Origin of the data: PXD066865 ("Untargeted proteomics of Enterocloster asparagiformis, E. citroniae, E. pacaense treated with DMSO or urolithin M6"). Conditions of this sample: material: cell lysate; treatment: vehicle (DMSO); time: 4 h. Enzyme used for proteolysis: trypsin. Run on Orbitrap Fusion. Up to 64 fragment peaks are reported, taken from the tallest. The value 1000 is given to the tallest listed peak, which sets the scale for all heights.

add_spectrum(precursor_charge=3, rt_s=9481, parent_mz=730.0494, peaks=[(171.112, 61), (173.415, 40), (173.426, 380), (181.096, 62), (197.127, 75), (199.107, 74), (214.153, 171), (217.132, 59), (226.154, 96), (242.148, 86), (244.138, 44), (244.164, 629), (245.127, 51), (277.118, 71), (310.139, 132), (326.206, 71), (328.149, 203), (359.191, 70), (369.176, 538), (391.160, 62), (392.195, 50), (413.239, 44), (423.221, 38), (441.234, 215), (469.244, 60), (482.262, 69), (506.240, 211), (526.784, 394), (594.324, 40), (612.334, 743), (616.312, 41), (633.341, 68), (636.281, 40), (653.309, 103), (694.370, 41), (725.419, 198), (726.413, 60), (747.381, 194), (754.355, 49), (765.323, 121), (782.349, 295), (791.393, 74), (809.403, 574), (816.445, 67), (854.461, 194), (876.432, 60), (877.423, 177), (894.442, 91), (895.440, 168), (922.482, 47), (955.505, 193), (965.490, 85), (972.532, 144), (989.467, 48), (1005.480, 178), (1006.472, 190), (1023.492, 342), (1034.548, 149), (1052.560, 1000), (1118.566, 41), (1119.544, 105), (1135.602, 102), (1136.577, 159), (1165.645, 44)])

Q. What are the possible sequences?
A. QLPFFNFEIPTELPGVDPK (confidence 0.99)

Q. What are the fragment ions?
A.
PT-CO internal	171.11
PT-H2O internal	181.10
PT internal	199.11
a2	214.15
PF-CO internal	217.13
y2-H2O	226.15
b2	242.15
y2	244.16
PF internal	245.13
FE internal	277.12
PTE-H2O internal	310.14
PTE internal	328.15
y3	359.19
PGVD internal	369.18
NFE internal	391.16
PFF internal	392.20
y4-NH3	441.23
b4-NH3	469.24
PFFN internal	506.24
y10²⁺	526.78
y6-H2O	594.32
y6	612.33
b5-NH3	616.31
b5	633.34
PFFNF internal	653.31
y7	725.42
b6	747.38
PFFNFE internal	782.35
y8	854.46
b7-H2O	876.43
b7-NH3	877.42
b7	894.44
y9	955.51
y17-NH3²⁺	965.49
b8-H2O	1005.48
b8-NH3	1006.47
b8	1023.49
y10-H2O	1034.55
y10	1052.56
b9-H2O	1118.57
b9-NH3	1119.54
b9	1136.58
y11	1165.65

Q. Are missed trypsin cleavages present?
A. None.